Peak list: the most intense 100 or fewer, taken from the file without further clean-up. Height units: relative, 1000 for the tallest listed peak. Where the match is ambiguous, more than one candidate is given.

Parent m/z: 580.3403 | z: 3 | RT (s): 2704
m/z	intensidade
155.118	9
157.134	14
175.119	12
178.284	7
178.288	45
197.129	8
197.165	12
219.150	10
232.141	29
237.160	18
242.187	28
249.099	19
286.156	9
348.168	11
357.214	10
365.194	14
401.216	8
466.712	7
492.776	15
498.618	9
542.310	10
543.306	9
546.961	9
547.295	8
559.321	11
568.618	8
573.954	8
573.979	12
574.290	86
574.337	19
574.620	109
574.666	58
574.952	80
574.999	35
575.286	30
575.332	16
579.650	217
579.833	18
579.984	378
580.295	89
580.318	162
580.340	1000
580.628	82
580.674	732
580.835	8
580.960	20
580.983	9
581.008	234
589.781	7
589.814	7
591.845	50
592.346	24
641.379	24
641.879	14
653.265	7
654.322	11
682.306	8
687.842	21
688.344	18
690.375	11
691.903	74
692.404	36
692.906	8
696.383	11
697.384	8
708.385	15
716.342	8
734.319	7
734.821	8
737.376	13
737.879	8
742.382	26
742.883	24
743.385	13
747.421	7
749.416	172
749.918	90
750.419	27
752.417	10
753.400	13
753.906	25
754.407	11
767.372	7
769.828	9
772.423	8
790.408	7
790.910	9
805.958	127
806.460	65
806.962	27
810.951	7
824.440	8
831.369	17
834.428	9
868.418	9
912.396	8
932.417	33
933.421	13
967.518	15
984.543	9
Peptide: KLDTVVVPTNRPMIR (confidence 99%)
Modified residues: none | Elemental formula: C76H135N23O21S | Calculated monoisotopic mass: 1737.9924 Da | Mass error: +3.9 ppm | Share of listed intensity explained: 54% | Bonds covered: 8 of 14 | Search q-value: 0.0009 | Protein match: Protein translocase subunit SecA (secA, Q8X996) | Location: 406-420 | Taxon: Escherichia coli | Termini: one end was not made by the enzyme
Annotated peaks:
precursor 3+ 580.340
precursor 3+ 13C 580.674
y13 2+ 749.416
y14 2+ 805.958
y13 2+ 13C 749.918
y12 2+ 691.903
y14 2+ 13C 806.460
precursor-NH3 3+ 574.666
y10 2+ 591.845
y12 2+ 13C 692.404
precursor-NH3 3+ 13C 574.999
b2 242.187
y14 2+ 13C2 806.962
y13 2+ 13C2 750.419
y11 2+ 641.379
y10 2+ 13C 592.346
precursor-H2O 3+ 574.337
precursor-NH3 3+ 13C2 575.332
y8 2+ 492.776
y8-NH3 967.518
y11 2+ 13C 641.879
y1 175.119
y9 2+ 542.310
b3 357.214
y8 984.543
y12 2+ 13C2 692.906

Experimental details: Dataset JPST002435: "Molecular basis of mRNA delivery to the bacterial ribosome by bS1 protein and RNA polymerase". The sample derives from Escherichia coli. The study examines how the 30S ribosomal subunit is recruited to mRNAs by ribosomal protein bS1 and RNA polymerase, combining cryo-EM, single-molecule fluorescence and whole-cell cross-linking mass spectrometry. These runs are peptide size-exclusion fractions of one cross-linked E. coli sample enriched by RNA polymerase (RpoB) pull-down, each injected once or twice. Sample details: fraction: peptide SEC fraction 10. Protease for the digest: trypsin. For these measurements the instrument was Orbitrap Fusion Lumos and fragmentation was done by HCD.